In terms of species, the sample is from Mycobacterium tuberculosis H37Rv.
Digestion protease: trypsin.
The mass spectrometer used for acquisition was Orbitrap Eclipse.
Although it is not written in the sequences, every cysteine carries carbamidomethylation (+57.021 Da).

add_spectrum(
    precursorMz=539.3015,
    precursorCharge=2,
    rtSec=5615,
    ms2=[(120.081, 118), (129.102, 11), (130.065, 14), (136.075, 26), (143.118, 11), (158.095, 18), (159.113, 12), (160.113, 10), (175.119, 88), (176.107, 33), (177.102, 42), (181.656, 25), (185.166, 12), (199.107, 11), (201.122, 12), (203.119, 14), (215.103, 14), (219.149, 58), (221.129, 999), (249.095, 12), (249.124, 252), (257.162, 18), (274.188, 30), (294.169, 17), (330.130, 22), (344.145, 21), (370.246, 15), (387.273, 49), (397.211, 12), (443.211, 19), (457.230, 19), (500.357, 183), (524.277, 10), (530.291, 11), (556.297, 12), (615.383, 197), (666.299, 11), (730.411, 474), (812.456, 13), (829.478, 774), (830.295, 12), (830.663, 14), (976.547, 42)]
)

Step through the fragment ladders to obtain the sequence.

The precursor at m/z 539.3015, charge 2+, has a neutral mass of 1076.588 Da.

y fragments, read from the C-terminus, starting with one water and one proton (19.018):
y1 175.119: +156.101 = R
y2 274.188: +99.069 = V
y3 387.273: +113.085 = L/I
y4 500.357: +113.084 = L/I
y5 615.383: +115.026 = D
y6 730.411: +115.028 = D
y7 829.478: +99.067 = V
y8 976.547: +147.069 = F
Remainder from the last y ion to MH+: 101.05 = T

The assignment is TFVDDLLVR, and calculation gives its mass as 1076.587 Da. The masses do not tell L from I, so that choice is not read from the ladders.

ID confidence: 0.99
What each peak is: 175.119 = y1 | 274.188 = y2 | 387.273 = y3 | 500.357 = y4 | 615.383 = y5 | 730.411 = y6 | 829.478 = y7 | 976.547 = y8 | 249.124 = b2 | 158.095 = y1-NH3 | 257.162 = y2-NH3 | 370.246 = y3-NH3 | 812.456 = y7-NH3 | 221.129 = a2 | 530.291 = precursor-H2O^2 | 215.103 = int VD | 330.130 = int VDD | 344.145 = int DDL | 443.211 = int VDDL | 457.230 = int DDLL | 120.081 = imm. F